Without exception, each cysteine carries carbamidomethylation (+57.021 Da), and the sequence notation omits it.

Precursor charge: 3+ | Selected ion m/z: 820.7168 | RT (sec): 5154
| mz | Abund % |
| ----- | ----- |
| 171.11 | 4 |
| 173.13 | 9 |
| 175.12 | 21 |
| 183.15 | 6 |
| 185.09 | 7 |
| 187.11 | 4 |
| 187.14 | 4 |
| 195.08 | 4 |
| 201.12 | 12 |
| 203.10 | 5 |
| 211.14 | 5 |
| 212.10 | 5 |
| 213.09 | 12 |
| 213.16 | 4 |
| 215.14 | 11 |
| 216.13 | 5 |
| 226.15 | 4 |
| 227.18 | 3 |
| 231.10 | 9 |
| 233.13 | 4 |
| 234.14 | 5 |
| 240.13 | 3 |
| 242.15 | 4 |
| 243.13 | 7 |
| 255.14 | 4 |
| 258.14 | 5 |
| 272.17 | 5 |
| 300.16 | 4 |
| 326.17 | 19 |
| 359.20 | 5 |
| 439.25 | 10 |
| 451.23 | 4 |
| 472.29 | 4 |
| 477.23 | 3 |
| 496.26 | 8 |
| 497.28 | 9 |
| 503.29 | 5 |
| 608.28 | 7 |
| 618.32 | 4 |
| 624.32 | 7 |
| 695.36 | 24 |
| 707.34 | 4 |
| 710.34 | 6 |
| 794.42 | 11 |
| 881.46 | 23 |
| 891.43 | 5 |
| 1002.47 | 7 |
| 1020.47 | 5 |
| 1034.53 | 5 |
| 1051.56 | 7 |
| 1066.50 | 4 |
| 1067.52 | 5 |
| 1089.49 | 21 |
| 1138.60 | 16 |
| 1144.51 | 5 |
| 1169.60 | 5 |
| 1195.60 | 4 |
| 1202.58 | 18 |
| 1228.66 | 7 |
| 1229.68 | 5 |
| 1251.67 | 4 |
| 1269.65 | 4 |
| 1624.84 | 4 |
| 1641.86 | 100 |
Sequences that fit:
- NPDAYHTCYSLSGLSVAQHSPR - high
Modified residues: only the fixed ones | Chemical formula: C105H158N32O35S | Calculated mass: 2459.1288 Da | Mass error: -0.1 ppm
Annotated peaks: y1 = 175.12, b2-NH3 = 195.08, b2 = 212.10, internal-LSG-H2O = 240.13, y2-NH3 = 255.14, internal-LSG = 258.14, y2 = 272.17, y3 = 359.20, y4 = 496.26, y5 = 624.32, y6 = 695.36, y7 = 794.42, y8 = 881.46, y10-NH3 = 1034.53, y10 = 1051.56, y19^2+ = 1067.52, y11 = 1138.60, y12 = 1251.67
Likely interfering peptide: DPILLSGTHVMEGSGK [z=2] - b2 = 213.09, b3 = 326.17, b4 = 439.25, y5 = 477.23, y7 = 707.34, y11 = 1089.49, y12 = 1202.58

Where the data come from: Source species: Schistosoma mansoni. Conditions of this sample: material: male head; time: adult, 45 days after mouse infection; sex: male. For digestion, trypsin was used.